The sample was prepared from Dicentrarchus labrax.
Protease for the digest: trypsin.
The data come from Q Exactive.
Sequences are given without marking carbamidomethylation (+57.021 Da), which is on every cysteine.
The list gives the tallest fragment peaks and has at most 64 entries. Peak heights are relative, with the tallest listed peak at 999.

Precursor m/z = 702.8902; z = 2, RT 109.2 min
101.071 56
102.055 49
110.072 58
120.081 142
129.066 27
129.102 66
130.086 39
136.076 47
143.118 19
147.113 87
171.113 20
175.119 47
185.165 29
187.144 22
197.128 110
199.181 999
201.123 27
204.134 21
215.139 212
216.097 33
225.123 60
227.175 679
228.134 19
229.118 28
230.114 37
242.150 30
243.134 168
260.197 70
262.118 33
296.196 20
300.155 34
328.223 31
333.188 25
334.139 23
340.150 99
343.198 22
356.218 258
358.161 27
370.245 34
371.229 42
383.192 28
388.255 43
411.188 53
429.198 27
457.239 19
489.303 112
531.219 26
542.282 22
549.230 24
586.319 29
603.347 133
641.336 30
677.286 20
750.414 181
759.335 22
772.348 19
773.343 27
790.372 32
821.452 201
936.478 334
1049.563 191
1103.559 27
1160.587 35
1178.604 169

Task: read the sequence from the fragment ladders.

At charge 2+, a precursor m/z of 702.8902 gives a neutral mass of 1403.766 Da.

From a start of water plus a proton (19.018), the y ions read from the C-terminal end:
y1 147.113: +128.095 = K
y2 260.197: +113.084 = L/I
y3 388.255: +128.058 = Q
y4 489.303: +101.048 = T
y5 603.347: +114.044 = N
y6 750.414: +147.067 = F
y7 821.452: +71.038 = A
y8 936.478: +115.026 = D
y9 1049.563: +113.085 = L/I
y10 1178.604: +129.041 = E
Remainder from the last y ion to MH+: 226.17 = a gap consistent with L/I + L/I

For the b series, read from the N-terminus and start from a proton (1.007):
b2 227.175: +226.168 = a gap consistent with L/I + L/I
b3 356.218: +129.043 = E

Partial sequence: (226.168 Da)ELDAFNTQLK. L = Leu or Ile.

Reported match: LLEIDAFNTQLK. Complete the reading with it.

The gap of 226.168 is LL, calculated 226.168.
The whole peptide comes to 1403.766 Da, against 1403.766 measured.

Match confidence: near certain
Marked peaks: 101.071 -> imm(Q), 102.055 -> imm(E), 120.081 -> imm(F), 129.102 -> y1-18, 130.086 -> y1-17, 147.113 -> y1, 199.181 -> a2, 201.123 -> internal ID-28, 215.139 -> internal LE-28, 216.097 -> internal NT, 225.123 -> internal LE-18, 227.175 -> b2, 229.118 -> internal ID, 230.114 -> internal TQ, 242.150 -> internal QL, 243.134 -> internal LE, 260.197 -> y2, 262.118 -> internal FN, 300.155 -> internal IDA, 328.223 -> a3, 334.139 -> internal DAF, 340.150 -> internal EID-18, 343.198 -> internal TQL, 356.218 -> b3, 358.161 -> internal EID, 370.245 -> y3-18, 371.229 -> y3-17, 388.255 -> y3, 429.198 -> internal EIDA, 457.239 -> internal NTQL, 489.303 -> y4, 586.319 -> y5-17, 603.347 -> y5, 750.414 -> y6, 821.452 -> y7, 936.478 -> y8, 1049.563 -> y9, 1160.587 -> y10-18, 1178.604 -> y10